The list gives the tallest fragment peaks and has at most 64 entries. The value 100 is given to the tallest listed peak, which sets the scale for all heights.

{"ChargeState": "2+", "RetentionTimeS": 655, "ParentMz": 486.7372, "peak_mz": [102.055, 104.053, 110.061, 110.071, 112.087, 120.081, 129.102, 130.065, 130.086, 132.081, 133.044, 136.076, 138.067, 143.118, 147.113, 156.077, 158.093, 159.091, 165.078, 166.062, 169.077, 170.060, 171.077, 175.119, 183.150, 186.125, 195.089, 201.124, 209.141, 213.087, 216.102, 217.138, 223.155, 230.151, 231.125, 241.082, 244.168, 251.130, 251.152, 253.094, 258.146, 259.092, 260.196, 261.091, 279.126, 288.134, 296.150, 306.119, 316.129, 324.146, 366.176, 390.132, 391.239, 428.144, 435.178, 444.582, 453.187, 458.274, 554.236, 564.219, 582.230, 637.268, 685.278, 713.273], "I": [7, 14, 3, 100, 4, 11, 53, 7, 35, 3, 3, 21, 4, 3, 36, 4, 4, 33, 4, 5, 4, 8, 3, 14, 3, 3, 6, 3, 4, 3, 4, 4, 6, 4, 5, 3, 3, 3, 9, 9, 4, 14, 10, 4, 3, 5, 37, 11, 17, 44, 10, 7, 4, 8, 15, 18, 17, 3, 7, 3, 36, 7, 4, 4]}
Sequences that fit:
- HWEEMIK, low
- HWEEMLK, low
The I/L forms fit the peaks equally well.
Explained peaks, taking the likeliest candidate:
- 102.055: E immonium
- 104.053: M immonium
- 110.071: H immonium
- 129.102: y1-H2O
- 130.086: y1-NH3
- 147.113: y1
- 159.091: W immonium
- 241.082: int(EE-H2O)
- 259.092: int(EE)
- 260.196: y2
- 261.091: int(EM)
- 288.134: int(WE-CO)
- 296.150: a2
- 316.129: int(WE)
- 324.146: b2
- 390.132: int(EEM)
- 391.239: y3
- 435.178: b3-H2O
- 453.187: b3
- 554.236: a4
- 564.219: b4-H2O
- 582.230: b4
- 685.278: a5
- 713.273: b5

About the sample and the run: Species listed for the study: Rattus norvegicus and Clonorchis sinensis. Recorded for this sample: time: adult stage. Enzyme: trypsin. Instrument for these spectra: LTQ Orbitrap Elite.